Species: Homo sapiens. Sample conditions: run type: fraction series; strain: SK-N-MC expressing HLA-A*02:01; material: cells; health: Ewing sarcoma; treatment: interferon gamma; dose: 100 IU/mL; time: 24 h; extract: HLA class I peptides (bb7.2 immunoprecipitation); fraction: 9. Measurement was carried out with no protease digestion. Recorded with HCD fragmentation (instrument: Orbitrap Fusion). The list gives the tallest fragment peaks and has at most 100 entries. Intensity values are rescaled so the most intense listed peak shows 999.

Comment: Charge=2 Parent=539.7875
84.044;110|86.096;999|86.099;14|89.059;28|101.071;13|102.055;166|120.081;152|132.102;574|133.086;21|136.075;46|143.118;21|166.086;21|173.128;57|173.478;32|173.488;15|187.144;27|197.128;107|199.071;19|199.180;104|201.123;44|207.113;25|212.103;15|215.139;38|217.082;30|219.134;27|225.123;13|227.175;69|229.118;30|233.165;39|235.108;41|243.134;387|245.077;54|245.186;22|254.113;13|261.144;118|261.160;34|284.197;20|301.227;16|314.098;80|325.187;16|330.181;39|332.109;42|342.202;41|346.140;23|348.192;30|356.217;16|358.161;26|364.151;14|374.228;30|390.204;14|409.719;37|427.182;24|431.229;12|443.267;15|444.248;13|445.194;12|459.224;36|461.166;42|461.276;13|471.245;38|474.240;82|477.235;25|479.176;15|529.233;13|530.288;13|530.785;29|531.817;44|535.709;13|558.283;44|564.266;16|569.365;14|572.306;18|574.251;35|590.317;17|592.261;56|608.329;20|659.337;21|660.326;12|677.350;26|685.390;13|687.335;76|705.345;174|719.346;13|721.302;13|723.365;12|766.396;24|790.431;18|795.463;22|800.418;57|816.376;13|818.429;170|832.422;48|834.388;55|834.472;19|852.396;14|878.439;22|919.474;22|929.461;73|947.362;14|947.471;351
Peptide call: LLDESFLEL
Certainty: firm
Molecular formula: C50H79N9O17 | Share of listed intensity explained: 78% | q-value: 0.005
Assigned peaks: 84.044 imm(E-H2O), 86.096 imm(L/I), 102.055 imm(E), 120.081 imm(F), 132.102 y1, 199.071 int(ES-H2O), 199.180 a2, 201.123 int(LD-CO), 207.113 int(SF-CO), 217.082 int(ES), 227.175 b2, 229.118 int(LD), 233.165 int(FL-CO), 235.108 int(SF), 243.134 y2-H2O, 245.077 int(DE), 261.144 y2, 261.160 int(FL), 314.098 int(DES-H2O), 330.181 int(SFL-H2O), 332.109 int(DES), 342.202 b3, 346.140 int(ESF-H2O), 348.192 int(SFL), 356.217 y3-H2O, 358.161 int(LDE), 364.151 int(ESF), 374.228 y3, 390.204 int(FLE), 445.194 int(LDES), 471.245 b4, 477.235 int(ESFL), 479.176 int(DESF), 530.785 prec-H2O++, 558.283 b5, 590.317 y5-H2O, 608.329 y5, 677.350 a6, 687.335 b6-H2O, 705.345 b6, 790.431 a7, 800.418 b7-H2O, 818.429 b7, 834.388 y7-H2O, 852.396 y7, 919.474 a8, 929.461 b8-H2O, 947.471 b8